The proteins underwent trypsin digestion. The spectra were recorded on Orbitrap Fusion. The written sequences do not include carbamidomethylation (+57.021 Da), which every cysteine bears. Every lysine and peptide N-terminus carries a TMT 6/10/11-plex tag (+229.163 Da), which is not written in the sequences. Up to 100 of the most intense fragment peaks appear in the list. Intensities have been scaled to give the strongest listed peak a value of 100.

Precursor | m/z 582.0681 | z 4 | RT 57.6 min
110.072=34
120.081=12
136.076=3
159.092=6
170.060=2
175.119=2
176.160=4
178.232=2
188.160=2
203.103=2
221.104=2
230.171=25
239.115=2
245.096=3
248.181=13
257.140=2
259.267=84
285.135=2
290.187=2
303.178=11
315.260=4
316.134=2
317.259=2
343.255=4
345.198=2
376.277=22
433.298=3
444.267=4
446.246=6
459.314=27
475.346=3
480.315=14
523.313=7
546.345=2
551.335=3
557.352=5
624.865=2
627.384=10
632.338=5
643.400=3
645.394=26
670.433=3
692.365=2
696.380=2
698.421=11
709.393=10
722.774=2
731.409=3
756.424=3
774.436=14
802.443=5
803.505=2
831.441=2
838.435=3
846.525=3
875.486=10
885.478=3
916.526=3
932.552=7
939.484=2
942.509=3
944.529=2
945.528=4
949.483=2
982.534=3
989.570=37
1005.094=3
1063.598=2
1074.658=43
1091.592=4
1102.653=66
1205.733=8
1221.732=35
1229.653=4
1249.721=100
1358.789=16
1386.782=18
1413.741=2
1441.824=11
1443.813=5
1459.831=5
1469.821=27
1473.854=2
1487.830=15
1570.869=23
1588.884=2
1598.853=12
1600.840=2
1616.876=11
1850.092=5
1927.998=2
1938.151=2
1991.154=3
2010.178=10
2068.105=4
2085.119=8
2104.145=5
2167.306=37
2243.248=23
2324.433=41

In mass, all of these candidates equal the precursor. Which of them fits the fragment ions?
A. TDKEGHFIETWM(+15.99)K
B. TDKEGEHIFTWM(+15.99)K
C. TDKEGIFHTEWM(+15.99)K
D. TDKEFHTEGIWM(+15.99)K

C, sequence TDKEGIFHTEWM(+15.99)K. The b and y ion matches total 10 for A, 8 for B, 14 for C and 7 for D.

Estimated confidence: confident, 99%
Identified fragments: 1249.721 -> b7 | 1102.653 -> b6 | 1074.658 -> a6 | 989.570 -> b5 | 1221.732 -> a7 | 110.072 -> H immonium | 1469.821 -> b9-H2O | 459.314 -> y2-CH4SO | 645.394 -> y3-CH4SO | 230.171 -> intact tag | 376.277 -> y1 | 1386.782 -> b8 | 1358.789 -> a8 | 1487.830 -> b9 | 774.436 -> y4-CH4SO | 1598.853 -> b10-H2O | 120.081 -> F immonium | 1616.876 -> b10 | 875.486 -> y5-CH4SO | 709.393 -> y3 | 932.552 -> b4 | 523.313 -> y2 | 159.092 -> W immonium | 446.246 -> b2 | 1459.831 -> a9 | 838.435 -> y4 | 803.505 -> b3 | 939.484 -> y5 | 692.365 -> y3-NH3 | 1588.884 -> a10